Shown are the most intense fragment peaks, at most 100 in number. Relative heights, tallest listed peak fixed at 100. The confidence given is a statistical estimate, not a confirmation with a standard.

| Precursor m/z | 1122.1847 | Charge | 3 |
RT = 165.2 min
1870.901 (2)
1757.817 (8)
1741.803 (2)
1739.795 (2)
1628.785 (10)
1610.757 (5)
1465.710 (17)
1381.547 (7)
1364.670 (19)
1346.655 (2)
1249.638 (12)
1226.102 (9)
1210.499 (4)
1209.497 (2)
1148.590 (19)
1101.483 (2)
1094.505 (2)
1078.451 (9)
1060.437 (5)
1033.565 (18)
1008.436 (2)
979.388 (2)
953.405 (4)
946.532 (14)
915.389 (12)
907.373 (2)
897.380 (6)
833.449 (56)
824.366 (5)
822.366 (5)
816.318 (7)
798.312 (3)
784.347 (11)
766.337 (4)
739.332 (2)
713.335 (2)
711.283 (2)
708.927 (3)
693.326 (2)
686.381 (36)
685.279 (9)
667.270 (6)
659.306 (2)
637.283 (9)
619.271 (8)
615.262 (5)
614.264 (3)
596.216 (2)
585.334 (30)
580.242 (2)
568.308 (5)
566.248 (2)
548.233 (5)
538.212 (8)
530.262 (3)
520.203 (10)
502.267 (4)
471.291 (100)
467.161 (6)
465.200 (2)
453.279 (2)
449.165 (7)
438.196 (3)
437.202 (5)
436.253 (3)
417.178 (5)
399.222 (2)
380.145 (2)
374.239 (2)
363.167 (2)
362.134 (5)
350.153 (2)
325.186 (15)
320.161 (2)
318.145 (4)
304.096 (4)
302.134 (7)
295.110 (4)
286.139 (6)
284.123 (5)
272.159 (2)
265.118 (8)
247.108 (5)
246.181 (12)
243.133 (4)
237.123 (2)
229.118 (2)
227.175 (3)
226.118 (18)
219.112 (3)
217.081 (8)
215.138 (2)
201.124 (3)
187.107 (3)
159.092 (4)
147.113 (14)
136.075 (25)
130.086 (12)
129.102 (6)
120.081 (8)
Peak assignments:
imm(F) 120.081
y1-H2O 129.102
y1-NH3 130.086
imm(Y) 136.075
y1 147.113
b2 187.107
int(SL) 201.124
int(IE-CO) 215.138
int(TD) 217.081
int(AF) 219.112
int(PQ) 226.118
int(LI) 227.175
int(DL) 229.118
int(YT-CO) 237.123
int(IE) 243.133
y2 246.181
int(YT-H2O) 247.108
int(YT) 265.118
b3-H2O 284.123
int(GDL) 286.139
int(MY) 295.110
b3 302.134
int(MGD) 304.096
int(TAF) 320.161
int(PQV) 325.186
int(AFM) 350.153
int(DYT-H2O) 362.134
int(FTN) 363.167
y3 374.239
int(DYT) 380.145
int(GDLI) 399.222
int(MGDL) 417.178
a4 437.202
y4-H2O 453.279
b4 465.200
int(YMGD) 467.161
y4 471.291
b5-H2O 548.233
b5 566.248
y5-NH3 568.308
y5 585.334
b6-H2O 619.271
b6 637.283
y6 686.381
b7-H2O 766.337
b7 784.347
y7 833.449
b8-H2O 897.380
b8 915.389
y8 946.532
y9 1033.565
b9-H2O 1060.437
b9 1078.451
y10 1148.590
b10 1209.497
y11 1249.638
y12-H2O 1346.655
y12 1364.670
b12 1381.547
y13 1465.710
y14-H2O 1610.757
y14 1628.785
y15-H2O 1739.795
y15 1757.817
y16 1870.901
What it could be:
* VSDYTAFMYMGDLIEYTDTDSLFTNPQVK [0.99]
Molecular formula: C151H222N32O51S2
Theoretical neutral mass: 3363.5203 Da
Precursor mass error: +3.6 ppm
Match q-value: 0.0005
Measured neutral mass: 3363.532 Da
Order not shown by the fragments: V1-S2, G11-D12

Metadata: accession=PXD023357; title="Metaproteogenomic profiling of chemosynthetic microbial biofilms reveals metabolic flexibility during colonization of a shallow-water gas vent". Experimental condition: organism: microbial mat metagenome (Epsilon- and Gammaproteobacteria); material: filamentous microbial biofilm; setting: shallow-water marine gas vent, about 3 m depth; extract: total protein, Laemmli buffer and urea, in-gel trypsin digest; method: label-free nanoLC-MS/MS, C18, Q Exactive HF, data-dependent acquisition. The protease here was trypsin.